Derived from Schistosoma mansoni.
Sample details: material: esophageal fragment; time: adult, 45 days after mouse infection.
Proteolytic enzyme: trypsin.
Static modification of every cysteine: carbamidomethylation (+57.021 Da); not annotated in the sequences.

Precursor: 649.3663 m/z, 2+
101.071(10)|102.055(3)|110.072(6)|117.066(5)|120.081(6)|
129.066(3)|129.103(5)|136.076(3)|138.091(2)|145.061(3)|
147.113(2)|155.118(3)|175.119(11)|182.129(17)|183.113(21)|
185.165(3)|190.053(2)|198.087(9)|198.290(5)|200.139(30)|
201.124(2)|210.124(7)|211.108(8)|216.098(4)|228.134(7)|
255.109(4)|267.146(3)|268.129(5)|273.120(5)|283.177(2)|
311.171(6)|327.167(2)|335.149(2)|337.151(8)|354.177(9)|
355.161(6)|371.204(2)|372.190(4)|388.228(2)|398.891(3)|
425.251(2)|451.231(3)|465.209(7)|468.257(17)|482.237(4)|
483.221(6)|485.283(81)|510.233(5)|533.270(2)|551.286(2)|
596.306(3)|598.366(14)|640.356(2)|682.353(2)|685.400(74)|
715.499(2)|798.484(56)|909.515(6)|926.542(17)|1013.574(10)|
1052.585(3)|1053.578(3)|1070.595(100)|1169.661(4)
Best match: QVGSQLSIPGGVR
Estimated confidence: 0.99
Mods: none
Elemental formula: C55H96N18O18
Precursor error: +2.3 ppm
Bonds covered: 10 of 12
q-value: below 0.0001
Source protein: dihydropyrimidinase (G4VES1)
Protein's organism: Schistosoma mansoni
Peak annotations:
101.071(10) a1|102.055(3) ?|110.072(6) ?|117.066(5) GS-CO internal|120.081(6) ?|
129.066(3) ?|129.103(5) ?|136.076(3) ?|138.091(2) ?|145.061(3) GS internal|
147.113(2) ?|155.118(3) ?|175.119(11) y1|182.129(17) ?|183.113(21) LS-H2O internal|
185.165(3) ?|190.053(2) ?|198.087(9) SQ-H2O internal|198.290(5) ?|200.139(30) a2|
201.124(2) LS internal|210.124(7) b2-H2O|211.108(8) b2-NH3|216.098(4) SQ internal|228.134(7) b2|
255.109(4) GSQ-H2O internal|267.146(3) b3-H2O|268.129(5) b3-NH3|273.120(5) GSQ internal|283.177(2) ?|
311.171(6) PGGV internal|327.167(2) ?|335.149(2) ?|337.151(8) ?|354.177(9) b4-H2O|
355.161(6) b4-NH3|371.204(2) y4-NH3|372.190(4) b4|388.228(2) y4|398.891(3) ?|
425.251(2) ?|451.231(3) ?|465.209(7) ?|468.257(17) y5-NH3|482.237(4) b5-H2O|
483.221(6) b5-NH3|485.283(81) y5|510.233(5) ?|533.270(2) ?|551.286(2) ?|
596.306(3) b6-NH3|598.366(14) y6|640.356(2) parent-H2O++|682.353(2) b7-H2O|685.400(74) y7|
715.499(2) ?|798.484(56) y8|909.515(6) y9-NH3|926.542(17) y9|1013.574(10) y10|
1052.585(3) y11-H2O|1053.578(3) y11-NH3|1070.595(100) y11|1169.661(4) y12